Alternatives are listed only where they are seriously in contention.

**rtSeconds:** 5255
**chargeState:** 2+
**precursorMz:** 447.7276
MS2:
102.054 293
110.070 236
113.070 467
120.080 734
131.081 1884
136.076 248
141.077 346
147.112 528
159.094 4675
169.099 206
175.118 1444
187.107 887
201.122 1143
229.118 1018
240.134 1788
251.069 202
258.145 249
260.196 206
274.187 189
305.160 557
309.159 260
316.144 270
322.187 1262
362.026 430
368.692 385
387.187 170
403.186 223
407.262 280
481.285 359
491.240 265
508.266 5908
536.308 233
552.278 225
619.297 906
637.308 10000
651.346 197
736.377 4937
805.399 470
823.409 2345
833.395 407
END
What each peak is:
  175.118 y1 +R
  322.187 y2 +F
  508.266 y3 +W
  637.308 y4 +E
  736.377 y5 +V
  368.692 y5++
  823.409 y6 +S
  258.145 b3 +ASV
  387.187 b4 +E
  305.160 y2-NH3
  491.240 y3-NH3
  619.297 y4-H2O
  805.399 y6-H2O
  240.134 b3-H2O
  131.081 a2
  169.099 SV-H2O internal
  187.107 SV internal
  201.122 VE-CO internal
  229.118 VE internal
  102.054 immonium E
  120.080 immonium F
Peptide call: ASVEWFR [0.99]
Modified residues: none | Elemental formula: C42H59N11O11 | Theoretical neutral mass: 893.4396 Da | Precursor error: +1.2 ppm | Matched intensity: 79% | Bond coverage: 6 of 6 | Precursor neutral mass: 893.441 Da

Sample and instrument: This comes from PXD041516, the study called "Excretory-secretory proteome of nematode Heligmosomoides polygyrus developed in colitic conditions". Taxonomy: Heligmosomoides polygyrus bakeri. Sample details: material: excretory-secretory products; time: L4 stage (6 days post infection). Protein digestion was performed with trypsin. Mass spectrometer used: LTQ Orbitrap Elite.